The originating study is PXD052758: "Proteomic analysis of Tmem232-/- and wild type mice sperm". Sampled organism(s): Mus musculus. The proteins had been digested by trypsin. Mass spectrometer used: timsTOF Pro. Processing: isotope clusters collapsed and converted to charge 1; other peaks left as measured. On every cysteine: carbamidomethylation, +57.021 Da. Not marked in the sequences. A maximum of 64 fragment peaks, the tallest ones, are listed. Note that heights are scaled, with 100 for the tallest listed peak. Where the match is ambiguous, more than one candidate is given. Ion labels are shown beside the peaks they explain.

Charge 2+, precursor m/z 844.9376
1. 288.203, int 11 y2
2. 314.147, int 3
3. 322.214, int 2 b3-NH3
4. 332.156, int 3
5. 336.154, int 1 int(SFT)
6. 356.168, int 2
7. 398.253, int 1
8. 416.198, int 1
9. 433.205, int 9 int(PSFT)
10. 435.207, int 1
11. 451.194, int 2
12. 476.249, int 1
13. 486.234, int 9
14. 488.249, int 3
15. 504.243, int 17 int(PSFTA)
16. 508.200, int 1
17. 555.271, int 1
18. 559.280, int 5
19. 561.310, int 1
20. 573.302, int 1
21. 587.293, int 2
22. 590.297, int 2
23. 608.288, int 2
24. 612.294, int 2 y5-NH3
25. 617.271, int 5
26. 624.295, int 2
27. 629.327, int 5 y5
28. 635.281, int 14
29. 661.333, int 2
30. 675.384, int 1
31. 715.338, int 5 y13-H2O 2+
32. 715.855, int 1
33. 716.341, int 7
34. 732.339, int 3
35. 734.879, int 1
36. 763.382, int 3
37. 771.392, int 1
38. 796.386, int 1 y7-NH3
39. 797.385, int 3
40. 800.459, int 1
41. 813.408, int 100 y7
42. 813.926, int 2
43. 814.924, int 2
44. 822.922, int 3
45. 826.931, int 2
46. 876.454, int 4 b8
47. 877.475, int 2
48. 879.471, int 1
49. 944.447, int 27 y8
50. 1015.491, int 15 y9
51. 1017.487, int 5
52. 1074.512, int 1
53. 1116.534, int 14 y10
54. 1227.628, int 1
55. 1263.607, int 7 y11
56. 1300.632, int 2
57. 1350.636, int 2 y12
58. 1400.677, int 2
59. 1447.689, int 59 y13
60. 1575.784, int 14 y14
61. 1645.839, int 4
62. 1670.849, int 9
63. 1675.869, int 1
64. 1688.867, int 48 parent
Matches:
1) LKPSFTAMPSPEDLR (confident, 99%)
Mass error: +0.2 ppm
Bond coverage: 10 of 14
Source protein: Protein MENT (Ment, Q569E4)
Residues: 195-209
Observed mass: 1687.861 Da
Specificity: one end was not made by the enzyme
Residues whose order the peaks leave open: P9-S10, P11-D13, L14-R15